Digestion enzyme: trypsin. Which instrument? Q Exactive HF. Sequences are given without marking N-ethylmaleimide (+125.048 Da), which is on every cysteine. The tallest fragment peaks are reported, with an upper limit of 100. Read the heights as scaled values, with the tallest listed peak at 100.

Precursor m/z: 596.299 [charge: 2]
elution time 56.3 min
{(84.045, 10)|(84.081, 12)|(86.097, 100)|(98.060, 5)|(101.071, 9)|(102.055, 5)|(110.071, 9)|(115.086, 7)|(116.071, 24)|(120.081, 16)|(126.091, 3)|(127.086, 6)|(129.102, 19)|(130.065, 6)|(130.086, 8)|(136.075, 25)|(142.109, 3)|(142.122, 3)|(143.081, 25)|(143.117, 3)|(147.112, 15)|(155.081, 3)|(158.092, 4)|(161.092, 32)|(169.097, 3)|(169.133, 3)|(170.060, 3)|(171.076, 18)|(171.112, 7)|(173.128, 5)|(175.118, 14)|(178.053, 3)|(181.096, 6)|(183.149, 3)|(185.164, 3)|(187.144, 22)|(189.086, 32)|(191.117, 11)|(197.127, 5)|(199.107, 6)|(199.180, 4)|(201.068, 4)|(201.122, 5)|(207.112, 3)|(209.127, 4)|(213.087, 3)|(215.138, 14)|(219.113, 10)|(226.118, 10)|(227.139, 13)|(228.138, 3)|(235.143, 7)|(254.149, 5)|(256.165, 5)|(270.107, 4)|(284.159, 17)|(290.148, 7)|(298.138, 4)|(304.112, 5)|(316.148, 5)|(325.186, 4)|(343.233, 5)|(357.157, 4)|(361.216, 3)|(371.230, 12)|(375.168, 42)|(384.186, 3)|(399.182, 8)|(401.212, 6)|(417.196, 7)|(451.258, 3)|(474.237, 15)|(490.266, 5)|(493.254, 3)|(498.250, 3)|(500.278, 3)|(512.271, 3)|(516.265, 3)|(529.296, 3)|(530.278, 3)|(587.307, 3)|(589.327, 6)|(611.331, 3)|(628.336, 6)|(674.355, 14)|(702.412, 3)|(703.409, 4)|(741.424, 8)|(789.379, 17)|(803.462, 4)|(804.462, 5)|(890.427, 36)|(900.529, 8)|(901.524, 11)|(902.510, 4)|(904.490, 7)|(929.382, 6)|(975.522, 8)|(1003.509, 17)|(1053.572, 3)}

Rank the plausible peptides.
STLTDSLVCK, very high, 99%

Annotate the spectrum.
86.097 (Imm-L/I), 375.168 (y2), 890.427 (y7), 161.092 (a2), 189.086 (b2), 129.102 (y1-H2O), 171.076 (b2-H2O), 789.379 (y6), 1003.509 (y8), 284.159 (b3-H2O), 474.237 (y3), 147.112 (y1), 674.355 (y5), 84.081 (Imm-K-NH3), 130.086 (y1-NH3), 417.196 (int LTDS), 304.112 (int TDS), 316.148 (int DSL), 298.138 (int DSL-H2O), 357.157 (y2-H2O), 493.254 (y8-H2O^2)

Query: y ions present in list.
y1, y2, y3, y5, y6, y7 and y8.

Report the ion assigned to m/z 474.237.
The annotation at m/z 474.237 is y3, which stands for the last 3 residues (VCK), charge 1+.